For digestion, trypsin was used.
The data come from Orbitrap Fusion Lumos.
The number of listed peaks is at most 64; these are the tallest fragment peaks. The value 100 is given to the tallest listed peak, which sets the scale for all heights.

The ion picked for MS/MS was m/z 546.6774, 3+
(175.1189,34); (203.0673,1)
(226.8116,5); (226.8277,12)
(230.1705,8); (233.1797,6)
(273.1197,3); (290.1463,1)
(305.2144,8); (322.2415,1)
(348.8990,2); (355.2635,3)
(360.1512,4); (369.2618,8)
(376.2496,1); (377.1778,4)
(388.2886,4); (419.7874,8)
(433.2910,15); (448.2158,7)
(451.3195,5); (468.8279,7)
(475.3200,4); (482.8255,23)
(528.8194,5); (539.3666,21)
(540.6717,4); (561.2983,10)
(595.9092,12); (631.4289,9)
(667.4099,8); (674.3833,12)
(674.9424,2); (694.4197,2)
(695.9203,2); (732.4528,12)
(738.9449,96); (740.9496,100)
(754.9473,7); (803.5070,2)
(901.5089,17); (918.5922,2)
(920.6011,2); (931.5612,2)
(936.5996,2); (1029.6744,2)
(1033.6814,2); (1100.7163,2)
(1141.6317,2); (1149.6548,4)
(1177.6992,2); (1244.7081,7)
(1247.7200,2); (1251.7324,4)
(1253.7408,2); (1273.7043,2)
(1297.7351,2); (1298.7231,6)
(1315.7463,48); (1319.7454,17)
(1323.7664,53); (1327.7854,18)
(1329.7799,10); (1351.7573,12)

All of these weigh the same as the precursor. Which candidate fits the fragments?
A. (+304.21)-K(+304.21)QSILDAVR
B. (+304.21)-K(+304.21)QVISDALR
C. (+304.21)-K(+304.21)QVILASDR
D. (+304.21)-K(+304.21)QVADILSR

C, sequence (+304.21)-K(+304.21)QVILASDR.

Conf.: near certain
Fragment assignments: 175.1189 -> y1+ +R, 290.1463 -> y2+ +D, 377.1778 -> y3+ +S, 448.2158 -> y4+ +A, 561.2983 -> y5+ +L, 674.3833 -> y6+ +I, 901.5089 -> y8+ +QV, 369.2618 -> b1++ +(+304.21)-K(+304.21), 433.2910 -> b2++ +Q, 482.8255 -> b3++ +V, 539.3666 -> b4++ +I, 595.9092 -> b5++ +L, 631.4289 -> b6++ +A, 674.9424 -> b7++ +S, 732.4528 -> b8++ +D, 273.1197 -> y2-NH3+, 360.1512 -> y3-NH3+, 540.6717 -> prec-H2O+++, 305.2144 -> cleaved tag